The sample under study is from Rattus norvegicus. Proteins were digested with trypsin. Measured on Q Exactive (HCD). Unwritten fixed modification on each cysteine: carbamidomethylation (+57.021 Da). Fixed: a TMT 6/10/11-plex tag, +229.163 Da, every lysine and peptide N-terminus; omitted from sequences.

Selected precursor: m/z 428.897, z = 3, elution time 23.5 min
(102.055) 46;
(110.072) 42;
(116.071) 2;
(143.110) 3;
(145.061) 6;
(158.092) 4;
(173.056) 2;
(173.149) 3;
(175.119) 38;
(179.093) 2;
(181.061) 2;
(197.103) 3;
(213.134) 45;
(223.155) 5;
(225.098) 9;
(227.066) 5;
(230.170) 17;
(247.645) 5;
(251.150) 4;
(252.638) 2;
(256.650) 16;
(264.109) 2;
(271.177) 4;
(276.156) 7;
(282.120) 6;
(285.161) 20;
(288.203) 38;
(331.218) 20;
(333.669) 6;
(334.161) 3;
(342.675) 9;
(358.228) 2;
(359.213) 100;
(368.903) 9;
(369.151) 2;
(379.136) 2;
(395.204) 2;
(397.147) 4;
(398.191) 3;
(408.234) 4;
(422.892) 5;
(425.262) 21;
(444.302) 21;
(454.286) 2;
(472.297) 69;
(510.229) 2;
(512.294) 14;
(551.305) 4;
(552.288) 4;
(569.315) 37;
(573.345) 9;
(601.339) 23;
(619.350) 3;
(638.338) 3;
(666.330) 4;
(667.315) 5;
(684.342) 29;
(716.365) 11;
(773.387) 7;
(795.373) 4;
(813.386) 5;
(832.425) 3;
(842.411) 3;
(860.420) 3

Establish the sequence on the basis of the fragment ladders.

The 3+ precursor at m/z 428.897 corresponds to a neutral mass of 1283.669 Da.

y series, read from the C-terminus, beginning at water plus a proton (19.018):
y1 175.119: +156.101 = R
y2 288.203: +113.084 = L/I
y3 425.262: +137.059 = H
y4 512.294: +87.032 = S
y5 569.315: +57.021 = G
y6 684.342: +115.027 = a gap consistent with D
y7 813.386: +129.044 = E
Remaining mass between the last y ion and MH+: 471.29 = perhaps E + L/I, after taking off the terminal +229.16 (order unknown)

b series, read from the N-terminus, beginning at a proton (1.007):
b1 359.213: +358.206 = E with the terminal +229.16
b2 472.297: +113.084 = L/I
b3 601.339: +129.042 = E
b4 716.365: +115.026 = a gap consistent with D
b5 773.387: +57.022 = G
b6 860.420: +87.033 = S
Gap between the last b ion and the whole peptide (MH+, less water): 406.25 = an unread stretch

Combined: ELE[115.026]GSHLR. These steps give only the mass of each gap. Any L could be I.

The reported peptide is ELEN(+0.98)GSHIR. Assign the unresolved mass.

Gap 115.026 -> N(+0.98) (115.027)
Whole peptide: calculated 1283.667 Da, measured 1283.669.

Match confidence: 99%
Peaks accounted for: 359.213 b1+; 472.297 b2+; 102.055 imm(E); 213.134 y3++; 110.072 imm(H); 175.119 y1+; 288.203 y2+; 569.315 y5+; 684.342 y6+; 601.339 b3+; 425.262 y3+; 444.302 a2+; 331.218 a1+; 285.161 y5++; 230.170 whole tag; 256.650 y4++; 512.294 y4+; 716.365 b4+; 225.098 internal SH; 342.675 y6++; 573.345 a3+; 773.387 b5+; 276.156 y5-H2O++; 282.120 internal GSH; 145.061 internal GS; 333.669 y6-H2O++; 667.315 y6-NH3+; 422.892 precursor-H2O+++; 247.645 y4-H2O++; 813.386 y7+; 223.155 internal HI-CO; 408.234 y3-NH3+; 158.092 y1-NH3+; 251.150 internal HI; 397.147 internal N(+0.98)GSH; 552.288 y5-NH3+; 666.330 y6-H2O+; 551.305 y5-H2O+; 271.177 y2-NH3+; 795.373 y7-H2O+; 398.191 y7-H2O++; 860.420 b6+; 334.161 y6-NH3++; 832.425 a6+; 197.103 internal SH-CO; 842.411 b6-H2O+; 454.286 b2-H2O+; 264.109 internal GSH-H2O; 173.056 internal N(+0.98)G; 395.204 internal GSHI